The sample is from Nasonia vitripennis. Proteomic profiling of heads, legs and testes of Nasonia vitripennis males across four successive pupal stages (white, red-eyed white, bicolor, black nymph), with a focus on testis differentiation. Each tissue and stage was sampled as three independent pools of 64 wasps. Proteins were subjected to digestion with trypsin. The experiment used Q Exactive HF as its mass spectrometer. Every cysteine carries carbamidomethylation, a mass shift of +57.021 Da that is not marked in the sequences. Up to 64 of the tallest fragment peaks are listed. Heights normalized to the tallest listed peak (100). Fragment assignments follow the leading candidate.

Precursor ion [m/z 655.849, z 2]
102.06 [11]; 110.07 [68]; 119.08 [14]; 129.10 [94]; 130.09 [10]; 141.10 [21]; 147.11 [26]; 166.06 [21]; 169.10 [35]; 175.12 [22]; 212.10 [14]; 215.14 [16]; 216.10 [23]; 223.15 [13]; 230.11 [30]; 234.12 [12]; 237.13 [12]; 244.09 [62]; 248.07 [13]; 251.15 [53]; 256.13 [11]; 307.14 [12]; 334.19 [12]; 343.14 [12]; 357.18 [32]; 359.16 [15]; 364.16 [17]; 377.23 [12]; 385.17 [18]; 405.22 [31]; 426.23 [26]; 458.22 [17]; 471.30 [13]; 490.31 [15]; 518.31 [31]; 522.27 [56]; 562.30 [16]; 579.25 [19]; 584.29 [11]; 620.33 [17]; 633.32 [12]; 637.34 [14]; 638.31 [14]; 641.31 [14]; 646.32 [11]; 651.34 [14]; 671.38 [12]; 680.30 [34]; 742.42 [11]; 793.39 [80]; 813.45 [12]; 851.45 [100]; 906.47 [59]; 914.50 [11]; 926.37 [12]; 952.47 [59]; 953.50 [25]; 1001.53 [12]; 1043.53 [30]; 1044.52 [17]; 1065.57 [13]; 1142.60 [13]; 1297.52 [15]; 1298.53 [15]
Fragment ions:
147.11,y1 +K
307.14,y2 +C
364.16,y3 +G
579.25,y6 +GSA
680.30,y7 +T
793.39,y8 +I
906.47,y9 +I
1043.53,y10 +H
522.27,y10++
1142.60,y11 +V
620.33,y12++ +P
169.10,b2 +AP
405.22,b4 +VH
518.31,b5 +I
129.10,y1-H2O
130.09,y1-NH3
141.10,a2
377.23,a4
490.31,a5
216.10,internal GSA
334.19,internal PVH
110.07,immonium H
Match: APVHIITGSAGCK
Match confidence: 0.99
Next best: none
Chemical formula: C56H95N17O17S | Calculated monoisotopic mass: 1309.6813 Da | Intensity explained: 45% | Cleavages seen: 10 of 12 | Source protein: Purple acid phosphatase (A0A7M7LMF6) | Location: 371-383 | Observed mass: 1309.683 Da | Residues the ladder does not order: G8-A10